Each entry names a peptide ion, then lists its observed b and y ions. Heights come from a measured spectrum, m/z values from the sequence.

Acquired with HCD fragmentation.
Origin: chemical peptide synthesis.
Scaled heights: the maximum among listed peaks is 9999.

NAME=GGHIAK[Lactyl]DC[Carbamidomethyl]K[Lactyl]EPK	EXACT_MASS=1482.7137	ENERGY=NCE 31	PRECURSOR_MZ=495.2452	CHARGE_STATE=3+
m/z,Intensität,Zuordnung
115.050,339,b2
147.113,3718,y1
187.108,98,y3++
244.166,9999,y2
252.109,4997,b3
287.166,373,y4++
318.677,1576,b6++
365.193,3381,b4
373.208,1484,y3
376.190,1351,b7++
436.230,4956,b5
556.264,23,b9++
573.324,5688,y4
616.813,90,y9++
620.785,116,b10++
636.346,1849,b6
713.853,990,y11++
751.373,1417,b7

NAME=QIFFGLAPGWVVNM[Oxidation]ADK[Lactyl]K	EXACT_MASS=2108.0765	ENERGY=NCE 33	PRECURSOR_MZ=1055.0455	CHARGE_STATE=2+
m/z,Intensität,Zuordnung
147.113,951,y1
242.150,6972,b2
347.229,4025,y2
389.218,4719,b3
462.256,947,y3
533.293,1509,y4
536.287,1579,b4
593.308,1767,b5
666.834,669,y11++
680.328,1443,y5
706.392,934,b6
777.429,850,b7
794.371,3469,y6
893.440,2259,y7
992.508,1763,y8
1178.587,552,y9
1235.609,778,y10
1332.662,9999,y11
1403.699,2573,y12
1516.783,630,y13
1573.804,1166,y14
1720.873,689,y15

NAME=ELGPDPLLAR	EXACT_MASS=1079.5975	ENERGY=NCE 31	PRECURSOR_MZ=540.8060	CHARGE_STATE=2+
m/z,Intensität,Zuordnung
175.119,1081,y1
243.134,960,b2
246.156,1322,y2
285.192,1780,y5++
300.155,282,b3
342.706,58,y6++
359.240,1271,y3
391.232,1697,y7++
419.743,954,y8++
472.324,469,y4
512.235,37,b5
569.377,9999,y5
684.404,1337,y6
781.457,881,y7
838.478,3733,y8
951.562,61,y9

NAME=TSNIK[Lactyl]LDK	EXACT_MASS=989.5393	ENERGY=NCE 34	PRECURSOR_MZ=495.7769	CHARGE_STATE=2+
m/z,Intensität,Zuordnung
147.113,9999,y1
189.087,3361,b2
262.140,2115,y2
303.130,637,b3
375.224,3298,y3
416.214,1195,b4
575.340,6279,y4
616.330,5922,b5
688.424,3466,y5
802.467,6591,y6
889.499,4145,y7

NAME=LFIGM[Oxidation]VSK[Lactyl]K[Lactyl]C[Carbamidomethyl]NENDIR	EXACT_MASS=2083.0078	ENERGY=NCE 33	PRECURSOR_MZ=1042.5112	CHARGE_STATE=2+
m/z,Intensität,Zuordnung
175.119,3198,y1
261.160,7255,b2
288.203,9999,y2
403.230,1145,y3
431.265,934,b4
517.273,2037,y4
578.301,820,b5
646.315,1246,y5
677.369,606,b6
760.358,2939,y6

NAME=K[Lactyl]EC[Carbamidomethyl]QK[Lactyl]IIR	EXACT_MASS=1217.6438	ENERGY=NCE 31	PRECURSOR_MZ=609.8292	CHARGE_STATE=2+
m/z,Intensität,Zuordnung
175.119,9999,y1
288.203,6625,y2
309.631,177,b4++
330.166,7128,b2
401.287,3347,y3
409.689,1313,b5++
490.197,89,b3
522.773,68,b7++
601.403,2834,y4
729.462,2357,y5
1018.535,59,y7
1044.539,406,b7